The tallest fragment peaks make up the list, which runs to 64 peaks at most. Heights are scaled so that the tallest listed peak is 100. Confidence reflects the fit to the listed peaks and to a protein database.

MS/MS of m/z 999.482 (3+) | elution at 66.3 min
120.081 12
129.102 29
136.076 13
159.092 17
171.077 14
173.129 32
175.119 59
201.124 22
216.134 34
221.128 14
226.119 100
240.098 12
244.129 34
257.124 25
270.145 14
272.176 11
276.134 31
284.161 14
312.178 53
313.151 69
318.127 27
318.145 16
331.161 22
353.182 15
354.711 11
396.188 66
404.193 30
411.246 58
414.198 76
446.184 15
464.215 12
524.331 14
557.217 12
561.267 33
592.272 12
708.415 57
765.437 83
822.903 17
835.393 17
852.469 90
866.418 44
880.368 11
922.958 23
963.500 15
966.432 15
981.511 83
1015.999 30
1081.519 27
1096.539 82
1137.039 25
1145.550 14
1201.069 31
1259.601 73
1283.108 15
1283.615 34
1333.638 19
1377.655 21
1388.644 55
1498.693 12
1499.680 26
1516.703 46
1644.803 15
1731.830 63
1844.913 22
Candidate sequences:
1. (carb)-SLSTFQQMWISKQEYDESGPSIVHR (99%)
Mods: carbamylation on the N-terminus; Elemental formula: C131H198N36O43S; Calculated mass: 2995.4134 Da; Backbone bonds with an ion: 21 of 24
Fragment ions: 175.119 -> y1 | 312.178 -> y2 | 411.246 -> y3 | 524.331 -> y4 | 708.415 -> y6 | 354.711 -> y6 2+ | 765.437 -> y7 | 852.469 -> y8 | 981.511 -> y9 | 1096.539 -> y10 | 1259.601 -> y11 | 1388.644 -> y12 | 1516.703 -> y13 | 1644.803 -> y14 | 822.903 -> y14 2+ | 1731.830 -> y15 | 866.418 -> y15 2+ | 1844.913 -> y16 | 922.958 -> y16 2+ | 1015.999 -> y17 2+ | 1081.519 -> y18 2+ | 1145.550 -> y19 2+ | 1283.108 -> y21 2+ | 1333.638 -> y22 2+ | 244.129 -> b2 | 331.161 -> b3 | 835.393 -> b7 | 966.432 -> b8 | 963.500 -> y9-H2O | 1498.693 -> y13-H2O | 1499.680 -> y13-NH3 | 1137.039 -> y19-NH3 2+ | 1201.069 -> y20-NH3 2+ | 226.119 -> b2-H2O | 313.151 -> b3-H2O | 414.198 -> b4-H2O | 561.267 -> b5-H2O | 216.134 -> a2 | 173.129 -> internal LS-CO | 201.124 -> internal LS | 257.124 -> internal QQ | 276.134 -> internal FQ | 318.127 -> internal MW | 404.193 -> internal FQQ | 446.184 -> internal QMW | 464.215 -> internal STFQ | 120.081 -> imm F | 136.076 -> imm Y | 159.092 -> imm W | 1283.615 -> y21 2+ iso1

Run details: Material from Homo sapiens was analysed. Recorded for this sample: clinical group: histologically normal; time: adult; material: natural killer cells; extract: basic reversed-phase peptide fractionation; method: basic reversed-phase fractionation, LTQ Orbitrap Elite; fraction: 26. Fragmentation | HCD.